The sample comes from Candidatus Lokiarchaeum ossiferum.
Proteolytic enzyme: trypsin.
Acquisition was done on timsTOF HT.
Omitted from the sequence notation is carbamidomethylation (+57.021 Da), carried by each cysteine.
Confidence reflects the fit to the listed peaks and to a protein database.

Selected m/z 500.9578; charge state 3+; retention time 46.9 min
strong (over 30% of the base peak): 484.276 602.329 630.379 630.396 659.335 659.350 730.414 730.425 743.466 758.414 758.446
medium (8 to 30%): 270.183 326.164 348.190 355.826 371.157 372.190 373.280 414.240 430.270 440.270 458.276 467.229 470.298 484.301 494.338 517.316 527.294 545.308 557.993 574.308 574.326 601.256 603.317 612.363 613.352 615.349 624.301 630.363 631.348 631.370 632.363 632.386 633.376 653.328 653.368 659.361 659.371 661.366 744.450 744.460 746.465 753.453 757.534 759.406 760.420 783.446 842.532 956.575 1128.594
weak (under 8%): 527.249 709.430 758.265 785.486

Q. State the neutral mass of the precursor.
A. Multiplying (m/z − 1.00728) by 3 gives a neutral mass of 1499.852 Da.

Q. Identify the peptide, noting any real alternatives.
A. RISTSGGVIQELLK
Confidence in the match: 99%

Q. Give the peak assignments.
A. y3 373.280, y5 630.379, y6 743.466, y7 842.532, y9 956.575, b4 458.276, b5 545.308, b6 602.329, b7 659.350, b8 758.414, b11 1128.594, y5-H2O 612.363, y5-NH3 613.352, b4-H2O 440.270, b5-H2O 527.294, a6 574.326, a7 631.348, int GVI 270.183, int IQEL 484.276

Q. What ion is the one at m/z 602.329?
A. It is b6 at m/z 602.329: the first 6 residues (RISTSG), charge 1+.